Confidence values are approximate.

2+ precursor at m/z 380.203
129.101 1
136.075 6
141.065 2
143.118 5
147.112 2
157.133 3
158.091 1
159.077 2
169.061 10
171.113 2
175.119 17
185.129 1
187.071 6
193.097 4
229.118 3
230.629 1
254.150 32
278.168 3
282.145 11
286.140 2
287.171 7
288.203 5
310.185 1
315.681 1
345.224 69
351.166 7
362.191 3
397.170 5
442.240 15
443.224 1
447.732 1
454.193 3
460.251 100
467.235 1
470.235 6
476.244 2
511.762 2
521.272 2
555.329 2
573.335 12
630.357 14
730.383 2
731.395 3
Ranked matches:
- EGIDGIR - confident
Modifications: none | Theoretical neutral mass: 758.3923 Da | Source protein: U2 snRNP component prp10 (prp10, Q10178) | Position in protein: 1133-1139 | Order taken from the database: none
Ion assignments:
175.119  y(1)
288.203  y(2)
345.224  y(3)
460.251  y(4)
230.629  y(4)++
573.335  y(5)
287.171  y(5)++
630.357  y(6)
315.681  y(6)++
187.071  b(2)
158.091  y(1)-NH3
442.240  y(4)-H2O
443.224  y(4)-NH3
555.329  y(5)-H2O
278.168  y(5)-H2O++
169.061  b(2)-H2O
282.145  b(3)-H2O
397.170  b(4)-H2O
454.193  b(5)-H2O
159.077  a(2)
143.118  internal GI-CO
171.113  internal GI
229.118  internal ID
286.140  internal GID

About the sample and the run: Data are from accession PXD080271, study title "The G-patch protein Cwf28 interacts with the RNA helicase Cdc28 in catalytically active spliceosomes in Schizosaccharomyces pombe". The sample derives from Schizosaccharomyces pombe. Experimental condition: strain: h- cwf28-TAP::KanMX4; genotype: Cwf28 C-terminally TAP-tagged; material: tandem affinity purification eluate from cells; treatment: bait: Cwf28-TAP; medium: YE + 5S, 32 °C; extract: tandem affinity purification, tryptic digest. Digestion was done with trypsin. Run on LTQ Orbitrap Elite, fragmented with HCD.